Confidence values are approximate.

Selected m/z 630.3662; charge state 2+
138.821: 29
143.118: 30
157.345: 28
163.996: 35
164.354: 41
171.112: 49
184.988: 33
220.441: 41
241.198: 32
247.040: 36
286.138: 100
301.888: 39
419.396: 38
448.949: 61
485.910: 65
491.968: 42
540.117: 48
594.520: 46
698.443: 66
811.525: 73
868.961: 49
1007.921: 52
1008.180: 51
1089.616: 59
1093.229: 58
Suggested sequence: GLDYIPEIVLK, very likely
Formula: C60H98N12O17
Precursor error: +0.4 ppm
Explained intensity: 31%
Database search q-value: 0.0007
Precursor neutral mass: 1258.718 Da
Assignments: 143.118 [a2], 171.112 [b2], 286.138 [b3], 698.443 [y6], 811.525 [y7], 1089.616 [y9]

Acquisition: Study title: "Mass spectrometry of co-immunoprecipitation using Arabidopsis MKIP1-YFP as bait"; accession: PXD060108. Sample from Arabidopsis thaliana. Proteins were digested with trypsin. These spectra were measured on Q Exactive. Multiply charged fragments may be listed at their singly charged m/z, since the data were charge-deconvoluted.